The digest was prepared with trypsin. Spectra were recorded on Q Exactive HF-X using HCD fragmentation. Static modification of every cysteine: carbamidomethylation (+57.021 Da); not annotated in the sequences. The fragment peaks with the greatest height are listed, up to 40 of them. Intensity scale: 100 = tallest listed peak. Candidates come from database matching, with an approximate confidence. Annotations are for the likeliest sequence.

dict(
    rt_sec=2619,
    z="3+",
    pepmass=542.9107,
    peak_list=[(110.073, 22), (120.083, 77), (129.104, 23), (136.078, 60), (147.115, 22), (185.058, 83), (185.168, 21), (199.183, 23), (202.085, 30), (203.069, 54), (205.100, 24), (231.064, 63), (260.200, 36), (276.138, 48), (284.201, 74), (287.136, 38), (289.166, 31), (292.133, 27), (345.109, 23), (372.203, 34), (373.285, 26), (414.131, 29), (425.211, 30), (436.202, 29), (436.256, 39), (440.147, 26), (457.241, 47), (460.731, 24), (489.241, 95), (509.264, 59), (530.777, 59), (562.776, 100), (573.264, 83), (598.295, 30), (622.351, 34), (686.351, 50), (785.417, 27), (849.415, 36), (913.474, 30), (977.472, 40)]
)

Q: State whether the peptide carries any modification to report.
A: Yes. What should be reported: oxidation on M12.

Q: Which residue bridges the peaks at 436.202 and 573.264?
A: The spacing of 137.062 matches histidine (H), whose residue mass is 137.059.

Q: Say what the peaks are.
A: 110.073 immonium H | 120.083 immonium F | 136.078 immonium Y | 202.085 int(NS) | 203.069 a2 | 205.100 int(FG) | 231.064 b2 | 276.138 int(AFG) | 287.136 y5(2+) | 289.166 y3 | 292.133 int(GAY) | 345.109 b3 | 372.203 y4-CH4SO | 414.131 b4-H2O | 425.211 y7(2+) | 436.202 y4 | 457.241 y9-CH4SO(2+) | 460.731 y8(2+) | 489.241 y9(2+) | 509.264 y5-CH4SO | 530.777 y10-CH4SO(2+) | 562.776 y10(2+) | 573.264 y5 | 598.295 y11(2+) | 622.351 y6-CH4SO | 686.351 y6 | 785.417 y7-CH4SO | 849.415 y7 | 913.474 y9-CH4SO | 977.472 y9

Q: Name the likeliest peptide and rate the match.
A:
* DDNSAFGAYLHM(+15.99)GGR, probability 99%

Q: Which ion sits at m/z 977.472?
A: At m/z 977.472: y9, corresponding to the last 9 residues (GAYLHMGGR), charge 1+.

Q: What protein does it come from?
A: Elongation factor Ts (tsf, A0AAW9JZS4, Carnobacterium maltaromaticum), residues 147 to 161.

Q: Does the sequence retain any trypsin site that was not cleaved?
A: Missed cleavages: none.